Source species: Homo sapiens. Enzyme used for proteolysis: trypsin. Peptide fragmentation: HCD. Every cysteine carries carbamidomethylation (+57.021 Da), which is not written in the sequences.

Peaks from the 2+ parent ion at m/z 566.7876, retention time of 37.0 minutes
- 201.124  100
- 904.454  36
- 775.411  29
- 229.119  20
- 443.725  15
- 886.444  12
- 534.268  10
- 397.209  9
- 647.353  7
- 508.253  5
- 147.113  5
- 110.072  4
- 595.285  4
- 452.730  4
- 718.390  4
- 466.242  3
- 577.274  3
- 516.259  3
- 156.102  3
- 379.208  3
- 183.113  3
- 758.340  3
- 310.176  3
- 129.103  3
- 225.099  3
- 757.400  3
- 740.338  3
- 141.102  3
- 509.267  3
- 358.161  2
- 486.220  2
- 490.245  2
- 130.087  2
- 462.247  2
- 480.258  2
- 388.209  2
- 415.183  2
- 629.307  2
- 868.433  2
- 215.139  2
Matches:
  DIQ(+0.98)GALHSYK - 99%
Modifications: deamidation on Q3 | Protein match: Exocyst complex component 8 (EXOC8, Q8IYI6) | Residues: 550-559 | Protein's organism: Homo sapiens
Fragment annotation: 110.072 Imm-H | 129.103 y1-H2O | 130.087 y1-NH3 | 147.113 y1 | 201.124 a2 | 225.099 int(HS) | 229.119 b2 | 310.176 y2 | 358.161 b3 | 379.208 y7-H2O^2 | 388.209 y7^2 | 397.209 y3 | 415.183 b4 | 443.725 y8-H2O^2 | 452.730 y8^2 | 486.220 b5 | 516.259 y4-H2O | 534.268 y4 | 647.353 y5 | 718.390 y6 | 757.400 y7-H2O | 775.411 y7 | 886.444 y8-H2O | 904.454 y8